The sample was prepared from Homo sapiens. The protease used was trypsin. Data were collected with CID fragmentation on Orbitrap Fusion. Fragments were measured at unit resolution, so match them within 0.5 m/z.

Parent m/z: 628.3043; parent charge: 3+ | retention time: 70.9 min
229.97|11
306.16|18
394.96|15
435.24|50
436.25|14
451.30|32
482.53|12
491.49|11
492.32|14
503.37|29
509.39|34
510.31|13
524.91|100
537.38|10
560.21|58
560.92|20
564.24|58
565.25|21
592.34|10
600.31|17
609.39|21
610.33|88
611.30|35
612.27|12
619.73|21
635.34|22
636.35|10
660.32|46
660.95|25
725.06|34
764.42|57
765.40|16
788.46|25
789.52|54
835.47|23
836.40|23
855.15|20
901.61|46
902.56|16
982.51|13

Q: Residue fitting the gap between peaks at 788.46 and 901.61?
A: The interval measures 113.15 and matches leucine or isoleucine (L/I), residue mass 113.08.

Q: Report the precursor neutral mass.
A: 1881.891 Da, i.e. (m/z − 1.00728) × 3.

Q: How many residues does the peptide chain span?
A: Residues: 14.

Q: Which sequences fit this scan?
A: [+229.1629]-QAETELFAEAEEMR, 0.99

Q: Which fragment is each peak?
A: 306.16: y2, 394.96: b5^2+, 435.24: y3, 436.25: y3 iso1, 524.91: b7^2+, 560.21: b8^2+, 564.24: y4, 565.25: y4 iso1, 635.34: y5, 636.35: y5 iso1, 660.32: b10^2+, 725.06: b11^2+, 764.42: y6, 765.40: y6 iso1, 788.46: b5, 789.52: b12^2+, 835.47: y7, 855.15: b13^2+, 901.61: b6, 902.56: b6 iso1, 982.51: y8

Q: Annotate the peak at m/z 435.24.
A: The peak at m/z 435.24 comes from y3, that is, the last 3 residues (EMR), charge 1+.

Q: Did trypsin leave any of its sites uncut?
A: No site was missed.

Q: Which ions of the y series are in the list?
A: y2, y3, y4, y5, y6, y7 and y8.